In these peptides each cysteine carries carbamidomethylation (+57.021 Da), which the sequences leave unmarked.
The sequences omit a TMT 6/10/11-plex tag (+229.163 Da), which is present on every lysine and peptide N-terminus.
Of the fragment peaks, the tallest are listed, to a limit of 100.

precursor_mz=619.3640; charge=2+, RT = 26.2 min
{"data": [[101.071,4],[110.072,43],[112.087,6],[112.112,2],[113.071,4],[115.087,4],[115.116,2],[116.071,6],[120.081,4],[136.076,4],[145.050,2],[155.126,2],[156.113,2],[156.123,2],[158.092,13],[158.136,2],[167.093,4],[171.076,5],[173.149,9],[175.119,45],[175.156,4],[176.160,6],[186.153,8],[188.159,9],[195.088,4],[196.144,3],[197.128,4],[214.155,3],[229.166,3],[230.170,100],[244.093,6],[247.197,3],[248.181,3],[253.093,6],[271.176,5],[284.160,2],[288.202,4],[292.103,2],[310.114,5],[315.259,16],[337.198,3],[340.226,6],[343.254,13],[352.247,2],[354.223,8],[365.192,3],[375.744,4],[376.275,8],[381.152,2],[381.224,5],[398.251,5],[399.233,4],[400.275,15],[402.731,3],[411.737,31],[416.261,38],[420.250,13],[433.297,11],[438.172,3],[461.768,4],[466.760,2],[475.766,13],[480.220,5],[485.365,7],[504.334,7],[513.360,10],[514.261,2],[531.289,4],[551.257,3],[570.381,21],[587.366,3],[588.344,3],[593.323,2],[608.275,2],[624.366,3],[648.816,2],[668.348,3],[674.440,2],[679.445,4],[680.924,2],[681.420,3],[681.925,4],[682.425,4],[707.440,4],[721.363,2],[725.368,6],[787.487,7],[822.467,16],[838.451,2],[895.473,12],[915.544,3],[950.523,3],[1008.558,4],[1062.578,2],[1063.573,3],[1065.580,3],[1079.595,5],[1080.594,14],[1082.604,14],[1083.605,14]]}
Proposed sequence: LGLGHN(deam)QIR
Probability correct: 0.99
Other contenders: nothing close
Mods: deamidation on N6; Mass error: -0.6 ppm; Explained intensity: 64%; Backbone bonds with an ion: 8 of 8; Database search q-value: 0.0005; From protein: Biglycan (BGN, P21810); Protein positions: 258-266; Residues the ladder does not order: none
Annotated peaks:
175.119: y1
288.202: y2
416.261: y3
531.289: y4
668.348: y5
725.368: y6
838.451: y7
895.473: y8
343.254: b1
400.275: b2
513.360: b3
570.381: b4
707.440: b5
354.223: b5(2+)
822.467: b6
411.737: b6(2+)
950.523: b7
475.766: b7(2+)
158.092: y1-NH3
271.176: y2-NH3
398.251: y3-H2O
399.233: y3-NH3
514.261: y4-NH3
402.731: b6-H2O(2+)
466.760: b7-H2O(2+)
315.259: a1
485.365: a3
679.445: a5
167.093: internal-GH-CO
195.088: internal-GH
244.093: internal-N(deam)Q
253.093: internal-HN(deam)
310.114: internal-GHN(deam)
365.192: internal-GLGH
381.152: internal-HN(deam)Q
438.172: internal-GHN(deam)Q
101.071: imm. Q
110.072: imm. H
112.087: imm. R-NH3
230.170: intact tag

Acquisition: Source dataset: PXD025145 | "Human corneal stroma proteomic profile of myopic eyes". The sample was prepared from Homo sapiens. Conditions of this sample: run type: fraction series; material: corneal stroma tissue (surgical lenticule); clinical group: myopia; tmt channels: low myopia (3 pools) and high myopia (3 pools); fraction: fraction 8. Proteolysis: trypsin. Which instrument and fragmentation? Q Exactive and HCD.